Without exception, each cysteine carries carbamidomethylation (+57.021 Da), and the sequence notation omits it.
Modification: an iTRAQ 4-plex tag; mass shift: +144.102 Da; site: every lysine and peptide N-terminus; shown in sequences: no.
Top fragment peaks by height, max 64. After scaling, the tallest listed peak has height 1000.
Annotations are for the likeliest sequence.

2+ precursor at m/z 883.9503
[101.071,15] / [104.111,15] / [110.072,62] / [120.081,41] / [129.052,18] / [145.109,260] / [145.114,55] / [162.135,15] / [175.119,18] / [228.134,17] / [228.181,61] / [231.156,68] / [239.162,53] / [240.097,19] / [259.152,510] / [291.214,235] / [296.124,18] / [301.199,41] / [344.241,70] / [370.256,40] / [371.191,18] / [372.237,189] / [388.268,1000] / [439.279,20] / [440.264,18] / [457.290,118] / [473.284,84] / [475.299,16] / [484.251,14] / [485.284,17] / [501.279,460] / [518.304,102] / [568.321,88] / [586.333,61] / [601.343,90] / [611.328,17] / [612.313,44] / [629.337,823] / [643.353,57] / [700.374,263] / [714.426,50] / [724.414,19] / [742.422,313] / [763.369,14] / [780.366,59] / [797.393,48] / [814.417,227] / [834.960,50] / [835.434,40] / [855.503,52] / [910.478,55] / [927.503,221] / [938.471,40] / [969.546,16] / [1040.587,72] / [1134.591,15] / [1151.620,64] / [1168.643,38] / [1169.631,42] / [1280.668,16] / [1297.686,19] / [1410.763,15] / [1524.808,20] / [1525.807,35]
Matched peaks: 291.21: y1, 388.27: y2, 259.15: b1, 372.24: b2, 501.28: b3, 629.34: b4, 742.42: b5, 855.50: b6, 969.55: b7, 370.26: y2-H2O, 457.29: y3-H3PO4, 586.33: y4-H3PO4, 643.35: y5-H3PO4, 700.37: y6-H3PO4, 814.42: y7-H3PO4, 927.50: y8-H3PO4, 1040.59: y9-H3PO4, 1168.64: y10-H3PO4, 1297.69: y11-H3PO4, 1410.76: y12-H3PO4, 484.25: b3-NH3, 611.33: b4-H2O, 612.31: b4-NH3, 724.41: b5-H2O, 231.16: a1, 344.24: a2, 473.28: a3, 601.34: a4, 714.43: a5, 834.96: precursor-H3PO4^2+, 228.13: LN internal, 371.19: LEQ internal, 101.07: imm Q, 145.11: whole tag
Top hit: NLEQILNGGES[Phospho]PK
Confidence: very high
Other candidates: n/a
Monoisotopic mass: 1765.8855 Da
Precursor error: +0.3 ppm
Bond coverage: 9 of 12
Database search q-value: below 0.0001
Neutral mass: 1765.886 Da

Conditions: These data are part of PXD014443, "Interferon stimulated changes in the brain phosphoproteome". The sample was taken from Mus musculus. The sample: material: primary astrocytes; extract: singly phosphorylated peptides; fraction: 2. The sample was digested using trypsin. Recorded on Q Exactive.